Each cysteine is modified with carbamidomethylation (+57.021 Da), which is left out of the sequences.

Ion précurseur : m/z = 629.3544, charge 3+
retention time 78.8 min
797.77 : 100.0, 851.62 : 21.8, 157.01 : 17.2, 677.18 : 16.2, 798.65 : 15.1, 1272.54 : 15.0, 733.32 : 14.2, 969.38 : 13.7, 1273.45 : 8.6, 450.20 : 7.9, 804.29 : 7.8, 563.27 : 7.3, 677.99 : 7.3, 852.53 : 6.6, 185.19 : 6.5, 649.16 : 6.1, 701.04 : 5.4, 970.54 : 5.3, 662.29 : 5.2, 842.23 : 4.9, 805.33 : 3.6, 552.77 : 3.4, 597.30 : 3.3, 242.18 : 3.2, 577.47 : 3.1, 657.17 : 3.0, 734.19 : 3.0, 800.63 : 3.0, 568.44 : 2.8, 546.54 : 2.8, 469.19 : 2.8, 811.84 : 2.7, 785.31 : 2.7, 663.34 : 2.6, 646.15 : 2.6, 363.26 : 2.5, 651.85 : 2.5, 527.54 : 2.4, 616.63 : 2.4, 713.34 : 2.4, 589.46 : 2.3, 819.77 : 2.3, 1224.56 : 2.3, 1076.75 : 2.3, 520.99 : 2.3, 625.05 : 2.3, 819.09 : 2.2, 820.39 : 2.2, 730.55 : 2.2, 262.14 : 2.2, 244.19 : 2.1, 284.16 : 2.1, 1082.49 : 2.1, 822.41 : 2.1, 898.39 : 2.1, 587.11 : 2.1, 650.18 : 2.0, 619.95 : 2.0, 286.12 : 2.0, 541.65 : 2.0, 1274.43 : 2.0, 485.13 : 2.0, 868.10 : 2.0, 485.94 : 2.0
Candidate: AITSLKPEELAAVLSTDK
P(correct): 0.99
Mods: none
Molecular formula: C83H144N20O29
Theoretical neutral mass: 1885.0408 Da
Precursor error: +0.3 ppm
Matched intensity: 37%
Backbone bonds with an ion: 11 of 17
Protein match: Copper amine oxidase domain protein (HMPREF0389_00784, D6GQ09)
Location: 111-128
Organism: Filifactor alocis
Neutral mass: 1885.041 Da
Order not fixed by the main ion series: A1-I2, S4-L5, P7-E9, L14-S15, D17-K18
Assignments: 157.01 (a2), 185.19 (b2), 262.14 (y2), 286.12 (b3), 363.26 (y3), 563.27 (y5), 577.47 (b11^2), 597.30 (b6-17), 701.04 (y13^2), 733.32 (y7), 734.19 (y7 isotope), 804.29 (y8), 805.33 (y8 isotope), 822.41 (b8-18), 851.62 (y16^2), 969.38 (b9), 970.54 (b9 isotope), 1082.49 (b10), 1224.56 (b12), 1272.54 (y12), 1273.45 (y12 isotope)

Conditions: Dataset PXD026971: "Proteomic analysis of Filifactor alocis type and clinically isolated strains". The sample is from Filifactor alocis. Experimental condition: material: cells; medium: fastidious anaerobe agar; time: 3 days; extract: tryptic digest (PreOmics iST). Digestion: trypsin. Fragmentation: HCD; instrument: Orbitrap Fusion. The fragment scans are low resolution (about ±0.5 m/z).